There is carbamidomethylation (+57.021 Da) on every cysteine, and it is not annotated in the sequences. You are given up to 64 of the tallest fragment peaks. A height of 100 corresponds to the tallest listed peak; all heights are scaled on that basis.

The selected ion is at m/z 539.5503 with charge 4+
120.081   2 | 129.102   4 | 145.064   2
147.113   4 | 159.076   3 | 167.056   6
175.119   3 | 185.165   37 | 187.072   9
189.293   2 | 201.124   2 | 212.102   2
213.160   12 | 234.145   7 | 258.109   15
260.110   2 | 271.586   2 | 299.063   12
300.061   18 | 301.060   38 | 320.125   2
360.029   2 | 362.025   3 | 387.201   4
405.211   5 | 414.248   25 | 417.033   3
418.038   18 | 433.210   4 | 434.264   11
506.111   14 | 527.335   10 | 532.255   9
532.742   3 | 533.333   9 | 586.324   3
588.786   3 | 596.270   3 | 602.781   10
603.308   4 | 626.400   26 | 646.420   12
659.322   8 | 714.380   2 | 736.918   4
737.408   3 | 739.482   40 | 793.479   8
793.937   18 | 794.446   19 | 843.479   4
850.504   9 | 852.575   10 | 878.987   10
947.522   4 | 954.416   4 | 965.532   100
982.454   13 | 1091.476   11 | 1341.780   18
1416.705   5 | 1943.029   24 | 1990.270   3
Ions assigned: {"y1 +R": 175.119, "y4 +PAA": 414.248, "y5 +I": 527.335, "y6 +V": 626.400, "y7 +I": 739.482, "y8 +I": 852.575, "y12": 1341.780, "y13++ +M": 736.918, "y14++ +N": 793.937, "y15++ +V": 843.479, "y16++ +A": 878.987, "y16+++": 586.324, "y18 +GE": 1943.029, "b2 +LV": 213.160, "b13": 1416.705, "a2": 185.165, "internal-GEA": 258.109, "y14++ isotope": 794.446}
Sequence: LVGEAVNMHNTHIIVIPAAR (prob. 99%)
Modifications: none | Molecular formula: C95H159N29O26S | Intensity explained: 42% | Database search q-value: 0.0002 | Order not fixed by the main ion series: L1-V2, G3-E4, H9-H12, P17-A19

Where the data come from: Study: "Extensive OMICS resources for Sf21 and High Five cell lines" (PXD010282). The study's record names Spodoptera frugiperda and Trichoplusia ni. Conditions of this sample: strain: High Five; material: cells; extract: tryptic peptides, high pH reversed-phase prefractionated; method: MaxQuant Andromeda peak list, HCD FTMS. The sample was digested using trypsin. Peaks come from MaxQuant's processed lists, in which most multiply charged fragments are given as 1+.